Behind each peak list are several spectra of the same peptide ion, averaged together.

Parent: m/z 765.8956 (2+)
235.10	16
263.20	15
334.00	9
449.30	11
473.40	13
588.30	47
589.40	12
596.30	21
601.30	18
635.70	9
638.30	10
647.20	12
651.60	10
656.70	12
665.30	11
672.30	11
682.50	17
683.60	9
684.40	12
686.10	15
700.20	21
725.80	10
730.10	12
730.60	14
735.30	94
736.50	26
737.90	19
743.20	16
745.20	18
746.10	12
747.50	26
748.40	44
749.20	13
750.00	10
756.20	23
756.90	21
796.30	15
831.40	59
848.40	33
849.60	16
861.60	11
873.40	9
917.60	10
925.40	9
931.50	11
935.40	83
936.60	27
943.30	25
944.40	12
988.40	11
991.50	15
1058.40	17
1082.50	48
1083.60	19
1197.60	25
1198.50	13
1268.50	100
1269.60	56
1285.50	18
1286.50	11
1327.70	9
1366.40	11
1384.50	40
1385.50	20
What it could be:
1. YVADFSLFDQVVK | 99%
Modified residues: none | Intensity explained: 66% | Taxon: Rattus norvegicus
Fragment annotation: y11 (1268.50), y6 (735.30), y8 (935.40), y7-NH3 (831.40), y11 iso1 (1269.60), y9 (1082.50), y5 (588.30), b12 (1384.50), y7 (848.40), y8 iso1 (936.60), y10 (1197.60), b8 (943.30), b5 (596.30), precursor-H2O++ (756.90), b12 iso1 (1385.50), y9 iso1 (1083.60), b11 (1285.50), b9 (1058.40), y7 iso1 (849.60), a2 (235.10), b7 (796.30), b2 (263.20), y4 (473.40), y10 iso1 (1198.50), y12++ (684.40), b8 iso1 (944.40), y5 iso1 (589.40), b4 (449.30), b11 iso1 (1286.50), b6-H2O (665.30), b8-H2O (925.40), b3 (334.00)

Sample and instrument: Sample organism: Rattus norvegicus. Fragmentation: CID. Fragment m/z values are accurate only to about 0.5.